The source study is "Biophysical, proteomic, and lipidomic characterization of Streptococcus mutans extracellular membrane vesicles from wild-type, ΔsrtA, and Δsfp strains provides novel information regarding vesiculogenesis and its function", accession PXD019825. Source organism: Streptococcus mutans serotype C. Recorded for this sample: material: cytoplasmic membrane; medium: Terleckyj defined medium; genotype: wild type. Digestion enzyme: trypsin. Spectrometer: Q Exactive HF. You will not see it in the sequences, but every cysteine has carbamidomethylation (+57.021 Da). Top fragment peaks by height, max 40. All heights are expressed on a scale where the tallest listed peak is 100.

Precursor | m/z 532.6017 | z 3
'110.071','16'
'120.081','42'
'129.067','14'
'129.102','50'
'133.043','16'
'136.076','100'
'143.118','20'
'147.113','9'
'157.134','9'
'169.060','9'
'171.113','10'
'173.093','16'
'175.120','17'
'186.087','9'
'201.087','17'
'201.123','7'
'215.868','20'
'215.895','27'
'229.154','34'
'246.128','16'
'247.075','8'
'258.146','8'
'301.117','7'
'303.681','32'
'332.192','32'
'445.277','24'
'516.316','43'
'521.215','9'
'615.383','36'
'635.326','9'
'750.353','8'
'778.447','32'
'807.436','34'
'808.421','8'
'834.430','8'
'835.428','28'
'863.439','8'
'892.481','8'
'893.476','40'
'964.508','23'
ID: GQDMICIYVAIGQK (prob. 0.99)
Chemical formula: C69H114N18O21S2; Theoretical neutral mass: 1594.7847 Da; Intensity explained: 44%; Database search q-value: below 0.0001; Species: Streptococcus mutans; Order taken from the database: G1-Q2, M4-I7, G12-Q13
Peak annotations: [(129.102, "y1-18"), (133.043, "imm(C(cam))"), (136.076, "imm(Y)"), (147.113, "y1"), (169.060, "b2-17"), (186.087, "b2"), (258.146, "y2-17"), (301.117, "b3"), (332.192, "y3"), (445.277, "y4"), (516.316, "y5"), (615.383, "y6"), (778.447, "y7")]